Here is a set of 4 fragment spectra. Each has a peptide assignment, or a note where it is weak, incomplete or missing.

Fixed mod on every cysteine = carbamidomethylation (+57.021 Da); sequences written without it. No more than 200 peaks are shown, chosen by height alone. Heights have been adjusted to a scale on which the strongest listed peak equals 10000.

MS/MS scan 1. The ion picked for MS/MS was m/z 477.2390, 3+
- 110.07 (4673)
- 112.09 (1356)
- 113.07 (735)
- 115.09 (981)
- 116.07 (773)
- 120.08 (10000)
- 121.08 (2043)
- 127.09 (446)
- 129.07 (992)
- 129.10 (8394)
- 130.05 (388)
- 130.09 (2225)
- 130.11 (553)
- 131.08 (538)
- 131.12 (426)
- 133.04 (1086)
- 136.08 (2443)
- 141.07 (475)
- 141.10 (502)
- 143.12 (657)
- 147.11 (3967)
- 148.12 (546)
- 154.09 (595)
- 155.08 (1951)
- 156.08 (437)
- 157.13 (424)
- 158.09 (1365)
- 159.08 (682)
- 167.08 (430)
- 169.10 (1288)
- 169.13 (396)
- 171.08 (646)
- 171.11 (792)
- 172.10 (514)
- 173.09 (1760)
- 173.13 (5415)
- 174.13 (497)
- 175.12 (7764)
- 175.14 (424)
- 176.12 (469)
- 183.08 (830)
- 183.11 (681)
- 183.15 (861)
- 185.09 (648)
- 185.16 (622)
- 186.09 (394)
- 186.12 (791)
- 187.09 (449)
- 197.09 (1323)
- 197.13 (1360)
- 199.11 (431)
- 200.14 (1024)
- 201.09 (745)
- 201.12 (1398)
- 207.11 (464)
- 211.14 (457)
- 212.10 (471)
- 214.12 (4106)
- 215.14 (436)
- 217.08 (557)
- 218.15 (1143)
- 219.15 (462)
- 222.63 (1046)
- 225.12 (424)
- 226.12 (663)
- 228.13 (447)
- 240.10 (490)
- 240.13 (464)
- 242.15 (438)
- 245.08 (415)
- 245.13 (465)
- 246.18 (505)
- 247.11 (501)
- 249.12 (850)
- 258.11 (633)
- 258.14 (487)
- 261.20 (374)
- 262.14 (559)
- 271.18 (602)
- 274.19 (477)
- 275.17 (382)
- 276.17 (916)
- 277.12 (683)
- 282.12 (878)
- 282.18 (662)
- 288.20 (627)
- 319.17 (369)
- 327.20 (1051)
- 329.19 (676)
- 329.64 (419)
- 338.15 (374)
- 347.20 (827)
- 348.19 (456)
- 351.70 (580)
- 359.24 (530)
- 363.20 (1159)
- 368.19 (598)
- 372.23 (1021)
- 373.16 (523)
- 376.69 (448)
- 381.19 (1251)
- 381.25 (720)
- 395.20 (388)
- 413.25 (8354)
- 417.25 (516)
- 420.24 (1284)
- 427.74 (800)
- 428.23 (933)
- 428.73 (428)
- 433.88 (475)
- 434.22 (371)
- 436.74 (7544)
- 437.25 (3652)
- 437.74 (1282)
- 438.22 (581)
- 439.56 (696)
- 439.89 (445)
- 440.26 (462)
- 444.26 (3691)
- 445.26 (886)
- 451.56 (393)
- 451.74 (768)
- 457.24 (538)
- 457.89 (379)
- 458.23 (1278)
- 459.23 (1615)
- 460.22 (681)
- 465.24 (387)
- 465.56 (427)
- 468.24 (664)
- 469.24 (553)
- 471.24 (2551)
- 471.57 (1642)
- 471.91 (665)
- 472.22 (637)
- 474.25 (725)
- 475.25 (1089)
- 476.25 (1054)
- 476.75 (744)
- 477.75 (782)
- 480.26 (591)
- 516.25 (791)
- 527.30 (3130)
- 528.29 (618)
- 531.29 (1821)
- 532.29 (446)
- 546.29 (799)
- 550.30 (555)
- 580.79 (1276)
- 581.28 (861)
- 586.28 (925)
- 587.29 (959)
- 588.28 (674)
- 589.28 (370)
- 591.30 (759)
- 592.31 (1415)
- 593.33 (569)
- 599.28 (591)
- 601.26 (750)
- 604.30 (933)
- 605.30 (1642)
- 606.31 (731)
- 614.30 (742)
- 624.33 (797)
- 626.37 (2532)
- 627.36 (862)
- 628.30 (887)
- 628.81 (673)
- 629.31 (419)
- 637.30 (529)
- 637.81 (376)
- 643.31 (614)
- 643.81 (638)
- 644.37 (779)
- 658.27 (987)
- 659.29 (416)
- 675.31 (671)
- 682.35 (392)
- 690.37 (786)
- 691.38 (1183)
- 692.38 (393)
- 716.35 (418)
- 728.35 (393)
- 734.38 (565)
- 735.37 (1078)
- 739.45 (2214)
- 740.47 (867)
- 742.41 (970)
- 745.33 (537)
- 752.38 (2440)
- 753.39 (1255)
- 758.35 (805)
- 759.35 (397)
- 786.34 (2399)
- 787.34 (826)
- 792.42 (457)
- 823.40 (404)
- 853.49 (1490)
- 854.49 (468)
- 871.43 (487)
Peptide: [Acetyl]-ARSDEGQLSPATR, 0.75
Explained peaks:
175.12 → y1
276.17 → y2
347.20 → y3
444.26 → y4
222.63 → y4++
531.29 → y5
644.37 → y6
580.79 → y11++
439.56 → y12+++
472.22 → b4
601.26 → b5
658.27 → b6
329.64 → b6++
786.34 → b7
628.30 → b12++
158.09 → y1-NH3
214.12 → y4-NH3++
626.37 → y6-H2O
758.35 → a7
471.24 → precursor-H2O+++
112.09 → imm. R-NH3
176.12 → y1 13C
439.89 → y12+++ 13C
445.26 → y4 13C
471.57 → precursor-H2O+++ 13C
471.91 → precursor-H2O+++ 13C2
532.29 → y5 13C
581.28 → y11++ 13C
759.35 → a7 13C
787.34 → b7 13C

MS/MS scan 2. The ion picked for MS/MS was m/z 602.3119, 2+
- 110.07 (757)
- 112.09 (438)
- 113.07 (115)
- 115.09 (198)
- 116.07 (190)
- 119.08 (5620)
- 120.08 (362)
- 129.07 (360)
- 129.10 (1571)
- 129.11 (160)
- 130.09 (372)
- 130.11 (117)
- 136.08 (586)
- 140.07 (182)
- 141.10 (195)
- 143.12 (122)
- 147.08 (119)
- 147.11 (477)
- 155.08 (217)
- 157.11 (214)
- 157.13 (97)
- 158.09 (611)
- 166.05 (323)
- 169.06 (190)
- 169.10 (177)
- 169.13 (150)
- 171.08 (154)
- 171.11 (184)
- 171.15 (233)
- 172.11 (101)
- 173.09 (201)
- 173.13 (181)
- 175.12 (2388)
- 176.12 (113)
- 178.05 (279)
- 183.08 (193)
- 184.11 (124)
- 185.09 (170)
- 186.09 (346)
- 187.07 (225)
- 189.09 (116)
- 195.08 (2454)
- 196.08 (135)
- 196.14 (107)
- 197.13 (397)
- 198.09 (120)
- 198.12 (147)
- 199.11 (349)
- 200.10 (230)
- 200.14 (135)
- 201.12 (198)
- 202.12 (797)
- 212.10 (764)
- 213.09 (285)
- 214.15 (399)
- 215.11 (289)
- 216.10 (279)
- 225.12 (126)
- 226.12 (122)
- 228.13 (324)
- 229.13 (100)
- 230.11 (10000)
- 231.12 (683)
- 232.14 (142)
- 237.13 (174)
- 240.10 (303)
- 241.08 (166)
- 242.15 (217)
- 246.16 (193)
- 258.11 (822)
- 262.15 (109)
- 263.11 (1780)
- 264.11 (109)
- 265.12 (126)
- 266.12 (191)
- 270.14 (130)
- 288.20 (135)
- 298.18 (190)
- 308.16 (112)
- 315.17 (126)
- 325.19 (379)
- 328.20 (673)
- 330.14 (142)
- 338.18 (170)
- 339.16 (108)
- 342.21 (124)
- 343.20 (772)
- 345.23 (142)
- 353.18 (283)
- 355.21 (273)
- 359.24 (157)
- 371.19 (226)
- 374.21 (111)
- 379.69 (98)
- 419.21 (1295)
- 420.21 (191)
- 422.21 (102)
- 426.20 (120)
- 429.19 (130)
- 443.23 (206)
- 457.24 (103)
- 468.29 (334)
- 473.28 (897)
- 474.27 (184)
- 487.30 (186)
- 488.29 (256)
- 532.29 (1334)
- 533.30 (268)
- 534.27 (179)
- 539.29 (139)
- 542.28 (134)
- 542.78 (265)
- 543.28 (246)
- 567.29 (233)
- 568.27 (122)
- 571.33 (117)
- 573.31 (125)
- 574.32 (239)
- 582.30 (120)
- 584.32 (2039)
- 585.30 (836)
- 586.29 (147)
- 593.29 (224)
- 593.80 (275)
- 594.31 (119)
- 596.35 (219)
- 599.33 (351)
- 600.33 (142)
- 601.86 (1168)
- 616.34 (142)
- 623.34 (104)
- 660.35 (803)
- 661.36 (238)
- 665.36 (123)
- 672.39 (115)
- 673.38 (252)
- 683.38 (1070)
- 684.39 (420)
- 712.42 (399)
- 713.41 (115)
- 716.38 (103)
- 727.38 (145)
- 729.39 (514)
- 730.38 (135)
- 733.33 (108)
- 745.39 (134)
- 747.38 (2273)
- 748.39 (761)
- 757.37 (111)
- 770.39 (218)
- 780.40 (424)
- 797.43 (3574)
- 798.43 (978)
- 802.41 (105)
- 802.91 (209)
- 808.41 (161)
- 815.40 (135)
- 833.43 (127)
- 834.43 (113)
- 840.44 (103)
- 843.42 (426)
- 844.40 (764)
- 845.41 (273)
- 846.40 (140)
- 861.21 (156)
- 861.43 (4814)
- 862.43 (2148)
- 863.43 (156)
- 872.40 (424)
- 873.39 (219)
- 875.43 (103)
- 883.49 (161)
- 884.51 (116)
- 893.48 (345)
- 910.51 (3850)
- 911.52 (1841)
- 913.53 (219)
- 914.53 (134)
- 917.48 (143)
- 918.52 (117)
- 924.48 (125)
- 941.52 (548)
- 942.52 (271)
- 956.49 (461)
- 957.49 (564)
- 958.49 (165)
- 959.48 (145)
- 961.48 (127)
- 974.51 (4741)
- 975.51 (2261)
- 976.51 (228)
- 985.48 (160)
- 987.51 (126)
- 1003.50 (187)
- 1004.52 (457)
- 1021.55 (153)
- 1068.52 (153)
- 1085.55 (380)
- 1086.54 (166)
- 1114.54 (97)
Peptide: TQINSQLRPM[Oxidation], 0.80 or TQINSQLRP[Oxidation]M, 0.15
Explained peaks (best match):
166.05 → y1
263.11 → y2
419.21 → y3
532.29 → y4
660.35 → y5
747.38 → y6
861.43 → y7
974.51 → y8
230.11 → b2
343.20 → b3
457.24 → b4
941.52 → b8
199.11 → y2-CH4SO
355.21 → y3-CH4SO
468.29 → y4-CH4SO
596.35 → y5-CH4SO
683.38 → y6-CH4SO
797.43 → y7-CH4SO
843.42 → y7-H2O
844.40 → y7-NH3
422.21 → y7-H2O++
910.51 → y8-CH4SO
956.49 → y8-H2O
957.49 → y8-NH3
1085.55 → y9-NH3
542.78 → y9-H2O++
212.10 → b2-H2O
213.09 → b2-NH3
325.19 → b3-H2O
924.48 → b8-NH3
1021.55 → b9-NH3
202.12 → a2
913.53 → a8
593.80 → precursor-NH3++
198.09 → int. SQ-H2O
200.14 → int. IN-CO
214.15 → int. QI-CO
216.10 → int. SQ
228.13 → int. IN
242.15 → int. QI
315.17 → int. INS
330.14 → int. NSQ
443.23 → int. QINS
112.09 → imm. R-NH3
129.11 → imm. R
231.12 → b2 13C
264.11 → y2 13C
420.21 → y3 13C
533.30 → y4 13C
543.28 → y9-H2O++ 13C
661.36 → y5 13C
684.39 → y6-CH4SO 13C
748.39 → y6 13C
798.43 → y7-CH4SO 13C
845.41 → y7-NH3 13C
846.40 → y7-NH3 13C2
862.43 → y7 13C
863.43 → y7 13C2
911.52 → y8-CH4SO 13C
914.53 → a8 13C
942.52 → b8 13C
958.49 → y8-NH3 13C
975.51 → y8 13C

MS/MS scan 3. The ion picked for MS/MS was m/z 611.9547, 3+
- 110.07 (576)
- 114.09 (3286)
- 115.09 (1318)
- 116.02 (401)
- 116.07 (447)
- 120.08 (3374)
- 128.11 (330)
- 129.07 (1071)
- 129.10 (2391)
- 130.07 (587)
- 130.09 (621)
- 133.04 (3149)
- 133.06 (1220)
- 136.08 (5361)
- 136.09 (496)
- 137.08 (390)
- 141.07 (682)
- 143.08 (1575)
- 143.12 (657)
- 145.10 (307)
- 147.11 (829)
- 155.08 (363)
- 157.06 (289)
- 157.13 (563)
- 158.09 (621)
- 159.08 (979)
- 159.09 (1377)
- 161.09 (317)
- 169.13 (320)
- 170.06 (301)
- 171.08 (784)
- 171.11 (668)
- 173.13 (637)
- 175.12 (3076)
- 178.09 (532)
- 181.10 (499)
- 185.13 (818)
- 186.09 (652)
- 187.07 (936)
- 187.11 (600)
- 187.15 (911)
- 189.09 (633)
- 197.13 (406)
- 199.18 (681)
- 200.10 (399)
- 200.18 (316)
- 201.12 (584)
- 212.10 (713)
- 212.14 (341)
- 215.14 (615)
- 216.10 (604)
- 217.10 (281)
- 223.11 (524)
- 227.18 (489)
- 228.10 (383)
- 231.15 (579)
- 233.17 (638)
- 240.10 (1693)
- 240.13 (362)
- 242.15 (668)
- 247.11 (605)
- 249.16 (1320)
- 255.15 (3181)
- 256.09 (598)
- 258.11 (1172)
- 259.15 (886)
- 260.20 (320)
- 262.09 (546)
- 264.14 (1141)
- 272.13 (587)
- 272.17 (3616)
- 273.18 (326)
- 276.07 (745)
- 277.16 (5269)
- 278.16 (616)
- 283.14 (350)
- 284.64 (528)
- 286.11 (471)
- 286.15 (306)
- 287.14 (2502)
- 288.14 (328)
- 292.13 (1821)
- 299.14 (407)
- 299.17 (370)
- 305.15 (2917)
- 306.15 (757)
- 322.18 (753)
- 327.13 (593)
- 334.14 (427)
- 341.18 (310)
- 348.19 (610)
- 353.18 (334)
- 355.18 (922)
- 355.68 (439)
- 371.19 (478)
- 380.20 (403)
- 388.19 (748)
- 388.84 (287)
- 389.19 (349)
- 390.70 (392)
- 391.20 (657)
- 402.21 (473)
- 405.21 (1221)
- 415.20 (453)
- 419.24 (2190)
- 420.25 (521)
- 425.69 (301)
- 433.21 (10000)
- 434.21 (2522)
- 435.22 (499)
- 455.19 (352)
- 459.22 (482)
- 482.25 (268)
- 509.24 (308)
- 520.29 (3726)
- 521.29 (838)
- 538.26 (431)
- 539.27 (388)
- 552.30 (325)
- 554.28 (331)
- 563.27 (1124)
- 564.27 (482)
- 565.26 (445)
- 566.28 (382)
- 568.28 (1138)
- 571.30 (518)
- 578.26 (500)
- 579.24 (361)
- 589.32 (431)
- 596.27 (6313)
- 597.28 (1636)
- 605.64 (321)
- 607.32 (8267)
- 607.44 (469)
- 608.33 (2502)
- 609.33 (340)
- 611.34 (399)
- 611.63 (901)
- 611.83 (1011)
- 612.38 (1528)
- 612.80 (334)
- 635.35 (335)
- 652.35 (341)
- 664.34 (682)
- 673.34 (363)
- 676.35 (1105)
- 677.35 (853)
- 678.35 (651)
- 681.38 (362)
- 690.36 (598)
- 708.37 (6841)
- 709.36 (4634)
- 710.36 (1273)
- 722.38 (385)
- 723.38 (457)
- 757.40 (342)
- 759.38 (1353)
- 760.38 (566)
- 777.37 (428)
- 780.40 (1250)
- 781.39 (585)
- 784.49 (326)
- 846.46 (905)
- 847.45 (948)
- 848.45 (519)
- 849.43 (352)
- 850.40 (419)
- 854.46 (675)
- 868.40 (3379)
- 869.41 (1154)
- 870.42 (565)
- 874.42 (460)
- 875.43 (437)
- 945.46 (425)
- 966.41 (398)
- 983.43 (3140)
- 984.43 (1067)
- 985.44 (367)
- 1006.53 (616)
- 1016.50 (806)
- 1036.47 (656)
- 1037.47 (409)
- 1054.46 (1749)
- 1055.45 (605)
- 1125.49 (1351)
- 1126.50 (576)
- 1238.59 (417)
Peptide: [Acetyl]-VYQYLAADCTSTFPR, 0.85
Formula: C82H120N20O26S | Calculated monoisotopic mass: 1832.8403 Da | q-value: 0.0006
Explained peaks:
175.12 → y1
272.17 → y2
419.24 → y3
520.29 → y4
607.32 → y5
708.37 → y6
868.40 → y7
983.43 → y8
1054.46 → y9
1125.49 → y10
1238.59 → y11
305.15 → b2
433.21 → b3
596.27 → b4
780.40 → b6
158.09 → y1-NH3
255.15 → y2-NH3
402.21 → y3-NH3
690.36 → y6-H2O
425.69 → y7-H2O++
966.41 → y8-NH3
287.14 → b2-H2O
415.20 → b3-H2O
578.26 → b4-H2O
114.09 → a1
277.16 → a2
405.21 → a3
568.28 → a4
115.09 → int. AA-CO
143.08 → int. AA
157.13 → int. LA-CO
159.08 → int. AD-CO
161.09 → int. TS-CO
171.08 → int. TS-H2O
185.13 → int. LA
187.07 → int. AD
189.09 → int. TS
258.11 → int. AAD
262.09 → int. CT
264.14 → int. YQ-CO
276.07 → int. DC
292.13 → int. YQ
348.19 → int. YLA
371.19 → int. LAAD
120.08 → imm. F
133.04 → imm. C(cam)
136.08 → imm. Y
137.08 → imm. Y 13C
273.18 → y2 13C
278.16 → a2 13C
288.14 → b2-H2O 13C
306.15 → b2 13C
420.25 → y3 13C
434.21 → b3 13C
435.22 → b3 13C2
521.29 → y4 13C
597.28 → b4 13C
608.33 → y5 13C
609.33 → y5 13C2
869.41 → y7 13C
870.42 → y7 13C2
984.43 → y8 13C
985.44 → y8 13C2
1126.50 → y10 13C

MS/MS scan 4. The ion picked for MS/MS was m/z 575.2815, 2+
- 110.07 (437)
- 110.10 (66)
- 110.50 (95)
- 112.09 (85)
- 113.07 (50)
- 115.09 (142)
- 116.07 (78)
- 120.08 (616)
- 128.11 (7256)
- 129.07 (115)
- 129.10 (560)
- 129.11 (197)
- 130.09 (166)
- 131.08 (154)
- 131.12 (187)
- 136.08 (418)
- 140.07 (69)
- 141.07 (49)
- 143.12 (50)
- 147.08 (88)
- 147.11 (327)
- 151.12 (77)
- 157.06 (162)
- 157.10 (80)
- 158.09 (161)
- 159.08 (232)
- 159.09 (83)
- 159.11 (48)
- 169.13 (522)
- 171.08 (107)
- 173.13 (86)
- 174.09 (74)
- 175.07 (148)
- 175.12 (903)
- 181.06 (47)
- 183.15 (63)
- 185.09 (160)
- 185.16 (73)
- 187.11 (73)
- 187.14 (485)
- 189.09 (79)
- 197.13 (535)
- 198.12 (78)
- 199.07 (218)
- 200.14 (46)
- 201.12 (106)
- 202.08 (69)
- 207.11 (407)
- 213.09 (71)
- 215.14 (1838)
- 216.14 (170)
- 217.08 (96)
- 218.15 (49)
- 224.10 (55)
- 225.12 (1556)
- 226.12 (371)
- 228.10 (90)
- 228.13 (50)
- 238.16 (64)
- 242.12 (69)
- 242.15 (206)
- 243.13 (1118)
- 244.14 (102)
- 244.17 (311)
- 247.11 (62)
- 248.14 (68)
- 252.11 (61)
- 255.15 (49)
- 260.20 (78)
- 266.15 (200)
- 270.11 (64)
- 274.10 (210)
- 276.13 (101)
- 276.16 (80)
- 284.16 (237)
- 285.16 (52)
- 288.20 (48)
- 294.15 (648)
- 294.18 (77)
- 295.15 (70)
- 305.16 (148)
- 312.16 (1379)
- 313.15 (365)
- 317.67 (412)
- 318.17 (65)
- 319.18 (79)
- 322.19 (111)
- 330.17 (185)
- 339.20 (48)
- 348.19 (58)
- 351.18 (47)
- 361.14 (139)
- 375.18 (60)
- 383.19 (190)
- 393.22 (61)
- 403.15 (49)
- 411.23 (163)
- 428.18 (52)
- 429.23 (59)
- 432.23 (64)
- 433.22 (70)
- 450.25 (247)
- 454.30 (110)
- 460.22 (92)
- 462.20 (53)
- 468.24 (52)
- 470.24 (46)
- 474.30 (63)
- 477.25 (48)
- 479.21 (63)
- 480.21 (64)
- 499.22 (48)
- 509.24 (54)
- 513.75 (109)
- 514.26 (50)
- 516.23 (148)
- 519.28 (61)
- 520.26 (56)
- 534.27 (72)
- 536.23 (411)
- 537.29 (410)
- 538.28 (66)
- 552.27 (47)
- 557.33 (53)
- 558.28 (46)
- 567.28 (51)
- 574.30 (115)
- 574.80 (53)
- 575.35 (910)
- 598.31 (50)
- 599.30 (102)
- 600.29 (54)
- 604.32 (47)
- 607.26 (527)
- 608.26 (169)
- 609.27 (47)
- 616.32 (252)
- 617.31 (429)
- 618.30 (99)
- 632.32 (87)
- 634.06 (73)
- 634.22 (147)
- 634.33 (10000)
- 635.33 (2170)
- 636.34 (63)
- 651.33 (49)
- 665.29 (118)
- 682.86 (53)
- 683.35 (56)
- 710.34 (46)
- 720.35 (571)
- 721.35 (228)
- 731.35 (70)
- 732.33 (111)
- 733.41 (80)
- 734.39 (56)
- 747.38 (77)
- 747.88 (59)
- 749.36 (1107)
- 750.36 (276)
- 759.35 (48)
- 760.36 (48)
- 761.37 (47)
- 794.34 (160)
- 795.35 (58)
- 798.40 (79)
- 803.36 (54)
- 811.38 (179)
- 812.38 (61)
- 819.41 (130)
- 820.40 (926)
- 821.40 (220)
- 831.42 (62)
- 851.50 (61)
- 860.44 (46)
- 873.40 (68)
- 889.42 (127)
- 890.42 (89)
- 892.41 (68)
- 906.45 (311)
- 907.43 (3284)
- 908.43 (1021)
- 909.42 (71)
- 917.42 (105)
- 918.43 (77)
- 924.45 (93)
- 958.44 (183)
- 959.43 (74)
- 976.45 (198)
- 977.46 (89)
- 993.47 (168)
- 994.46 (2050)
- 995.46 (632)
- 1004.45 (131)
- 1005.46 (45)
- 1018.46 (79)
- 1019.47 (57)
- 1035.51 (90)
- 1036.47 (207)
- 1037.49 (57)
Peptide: [Acetyl]-ISSADPSGAFR, 0.85
Formula: C49H76N14O18 | Calculated monoisotopic mass: 1148.5462 Da | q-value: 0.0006
Explained peaks:
175.12 → y1
322.19 → y2
393.22 → y3
450.25 → y4
537.29 → y5
634.33 → y6
317.67 → y6++
749.36 → y7
375.18 → y7++
820.40 → y8
907.43 → y9
994.46 → y10
243.13 → b2
330.17 → b3
516.23 → b5
158.09 → y1-NH3
305.16 → y2-NH3
433.22 → y4-NH3
520.26 → y5-NH3
616.32 → y6-H2O
617.31 → y6-NH3
731.35 → y7-H2O
732.33 → y7-NH3
889.42 → y9-H2O
976.45 → y10-H2O
225.12 → b2-H2O
312.16 → b3-H2O
383.19 → b4-H2O
128.11 → a1
215.14 → a2
129.07 → int. GA
131.08 → int. SA-CO
141.07 → int. SA-H2O
147.08 → int. SS-CO
157.06 → int. SS-H2O
157.10 → int. PS-CO
159.08 → int. SA
175.07 → int. SS
185.09 → int. PS
213.09 → int. DP
224.10 → int. PSG-H2O
242.12 → int. PSG
274.10 → int. SAD
276.13 → int. GAF
361.14 → int. SSAD
460.22 → int. PSGAF
112.09 → imm. R-NH3
120.08 → imm. F
129.11 → a1 13C
216.14 → a2 13C
244.14 → b2 13C
318.17 → y6++ 13C
635.33 → y6 13C
636.34 → y6 13C2
750.36 → y7 13C
821.40 → y8 13C
890.42 → y9-H2O 13C
908.43 → y9 13C
977.46 → y10-H2O 13C
995.46 → y10 13C

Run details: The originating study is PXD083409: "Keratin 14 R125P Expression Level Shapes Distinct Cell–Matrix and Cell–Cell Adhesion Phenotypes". The sample material stems from Homo sapiens. The study asks how the expression level of the dominant keratin 14 R125P mutation, which causes epidermolysis bullosa simplex, reshapes the adhesome and matrisome. Integrin adhesion complexes were isolated from isogenic human keratinocyte lines expressing defined ratios of wild-type and mutant K14 and quantified by label-free spectral-count proteomics. The proteins were cleaved with trypsin. Spectrometer: Q Exactive HF.